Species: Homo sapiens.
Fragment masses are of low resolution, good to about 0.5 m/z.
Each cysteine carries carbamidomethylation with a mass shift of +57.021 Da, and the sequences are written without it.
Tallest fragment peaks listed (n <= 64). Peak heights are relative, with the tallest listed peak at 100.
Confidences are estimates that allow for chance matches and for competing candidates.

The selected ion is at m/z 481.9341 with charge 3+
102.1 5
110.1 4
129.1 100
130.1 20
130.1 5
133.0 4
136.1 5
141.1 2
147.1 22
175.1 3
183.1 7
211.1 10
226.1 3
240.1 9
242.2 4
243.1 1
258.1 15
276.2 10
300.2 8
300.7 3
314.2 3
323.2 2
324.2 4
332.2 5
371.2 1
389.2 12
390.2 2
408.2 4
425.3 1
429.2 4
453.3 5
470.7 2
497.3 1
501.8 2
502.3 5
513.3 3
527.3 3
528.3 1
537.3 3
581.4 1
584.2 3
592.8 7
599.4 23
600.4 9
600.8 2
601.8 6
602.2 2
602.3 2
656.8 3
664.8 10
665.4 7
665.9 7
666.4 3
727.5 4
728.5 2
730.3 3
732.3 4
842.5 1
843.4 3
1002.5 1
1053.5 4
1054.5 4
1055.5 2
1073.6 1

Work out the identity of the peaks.
y1 at 147.1; y2 at 276.2; y3 at 389.2; b3 at 324.2; b4++ at 211.1; y1-H2O at 129.1; y2-H2O at 258.1; y5-H3PO4++ at 300.7; y3 13C at 390.2

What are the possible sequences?
1) IIPPDPIT(ph)KIEK - confident

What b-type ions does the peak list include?
b3 and b4.

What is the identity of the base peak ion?
The ion observed at m/z 129.1 is y1-H2O. It represents the last residue (K), charge 1+ after loss of water.

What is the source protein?
Mediator of RNA polymerase II transcription subunit 14 (MED14, O60244), residues 177 to 188.